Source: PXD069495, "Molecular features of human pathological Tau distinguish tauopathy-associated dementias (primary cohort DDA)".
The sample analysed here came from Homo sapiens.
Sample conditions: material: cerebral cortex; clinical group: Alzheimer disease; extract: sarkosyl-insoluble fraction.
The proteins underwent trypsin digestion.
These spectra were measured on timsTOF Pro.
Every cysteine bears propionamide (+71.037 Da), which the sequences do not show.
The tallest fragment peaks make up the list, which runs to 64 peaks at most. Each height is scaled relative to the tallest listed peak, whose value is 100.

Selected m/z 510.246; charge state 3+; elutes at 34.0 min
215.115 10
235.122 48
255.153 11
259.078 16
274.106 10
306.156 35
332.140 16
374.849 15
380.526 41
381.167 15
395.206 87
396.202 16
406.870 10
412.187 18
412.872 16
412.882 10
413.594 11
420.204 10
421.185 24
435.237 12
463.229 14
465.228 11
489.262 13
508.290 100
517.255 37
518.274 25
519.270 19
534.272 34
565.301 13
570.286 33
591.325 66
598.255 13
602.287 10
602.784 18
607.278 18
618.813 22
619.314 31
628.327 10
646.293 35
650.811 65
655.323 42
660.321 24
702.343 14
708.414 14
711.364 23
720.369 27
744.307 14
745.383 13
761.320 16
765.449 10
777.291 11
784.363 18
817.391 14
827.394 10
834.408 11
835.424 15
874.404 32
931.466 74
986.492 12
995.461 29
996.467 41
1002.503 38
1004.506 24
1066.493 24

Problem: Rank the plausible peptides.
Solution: IDPHAPNEM(ox)LYGR
Confidence: 0.99
Lower-ranked matches: none in contention

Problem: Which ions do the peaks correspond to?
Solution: y3 +YGR at 395.21, y4 +L at 508.29, y5 +M(ox) at 655.32, y6 +E at 784.36, y8 +PN at 995.46, y9 +A at 1066.49, y10^2+ +H at 602.29, y11^2+ +P at 650.81, b4 at 463.23, b5 +A at 534.27, b8 +PNE at 874.40, y2-17 at 215.12, y5-64 at 591.33, y6-64 at 720.37, y7-64 at 834.41, y8-64 at 931.47, y9-64 at 1002.50, y10-64^2+ at 570.29, y11-64^2+ at 618.81, a4 at 435.24, int(PHA) at 306.16, int(DPHA) at 421.19, int(PHAPN) at 517.26, int(PHAPNE) at 646.29, y11-64^2+ 13C at 619.31